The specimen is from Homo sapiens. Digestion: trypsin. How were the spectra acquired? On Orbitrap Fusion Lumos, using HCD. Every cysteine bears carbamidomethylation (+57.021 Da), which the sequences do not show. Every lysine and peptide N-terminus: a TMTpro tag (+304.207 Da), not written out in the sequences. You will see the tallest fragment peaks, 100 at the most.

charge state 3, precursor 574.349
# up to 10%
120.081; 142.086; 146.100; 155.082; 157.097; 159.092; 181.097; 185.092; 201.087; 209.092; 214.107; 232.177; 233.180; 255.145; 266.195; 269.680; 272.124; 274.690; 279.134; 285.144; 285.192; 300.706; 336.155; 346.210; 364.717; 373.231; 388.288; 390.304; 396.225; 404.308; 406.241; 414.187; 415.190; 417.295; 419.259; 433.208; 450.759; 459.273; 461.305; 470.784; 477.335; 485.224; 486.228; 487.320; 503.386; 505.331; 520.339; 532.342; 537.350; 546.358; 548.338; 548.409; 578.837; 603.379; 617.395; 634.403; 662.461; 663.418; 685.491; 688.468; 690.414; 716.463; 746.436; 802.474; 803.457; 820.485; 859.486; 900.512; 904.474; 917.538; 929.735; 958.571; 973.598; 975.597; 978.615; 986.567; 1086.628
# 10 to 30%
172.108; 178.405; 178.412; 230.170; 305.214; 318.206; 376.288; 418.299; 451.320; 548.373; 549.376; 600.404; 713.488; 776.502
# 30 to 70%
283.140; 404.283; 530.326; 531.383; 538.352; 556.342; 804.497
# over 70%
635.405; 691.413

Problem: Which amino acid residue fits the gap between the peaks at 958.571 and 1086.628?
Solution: The gap is 128.057, which matches glutamine (Q), residue mass 128.059.

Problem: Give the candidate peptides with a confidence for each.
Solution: LICLPGQPSK
How sure: 0.99

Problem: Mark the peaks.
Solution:
  155.082 int PG
  157.097 int PS-CO
  185.092 int PS
  269.680 y2++
  283.140 int PGQ
  305.214 intact tag
  318.206 y3++
  373.231 y4-H2O++
  390.304 a1
  396.225 int LPGQ
  418.299 b1
  450.759 y6-NH3++
  451.320 y1
  459.273 y6++
  503.386 a2
  520.339 y2-H2O
  531.383 b2
  538.352 y2
  617.395 y3-H2O
  635.405 y3
  663.418 a3
  691.413 b3
  746.436 y4-NH3
  776.502 a4
  802.474 y5-H2O
  803.457 y5-NH3
  804.497 b4
  820.485 y5
  900.512 y6-NH3
  917.538 y6
  958.571 b6
  1086.628 b7